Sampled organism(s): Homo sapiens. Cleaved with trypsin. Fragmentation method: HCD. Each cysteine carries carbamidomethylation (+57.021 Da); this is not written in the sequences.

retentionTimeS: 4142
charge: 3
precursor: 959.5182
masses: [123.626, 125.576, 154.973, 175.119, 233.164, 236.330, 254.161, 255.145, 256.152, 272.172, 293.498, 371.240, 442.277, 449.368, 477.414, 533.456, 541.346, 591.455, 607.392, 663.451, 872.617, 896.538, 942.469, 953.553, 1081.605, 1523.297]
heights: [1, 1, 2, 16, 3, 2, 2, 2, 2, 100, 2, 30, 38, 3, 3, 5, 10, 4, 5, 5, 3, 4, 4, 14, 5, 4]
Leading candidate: PITGTINDLNQQVWTLQGQNLVAVPR with an M+1 precursor
Certainty: 80%
Precursor neutral mass: 2875.533 Da (M+1 peak)
Matched peaks:
272.172  y2
442.277  y4
371.240  y3
175.119  y1
953.553  y9
541.346  y5
1081.605  y10
896.538  y8
255.145  y2-NH3
254.161  y2-H2O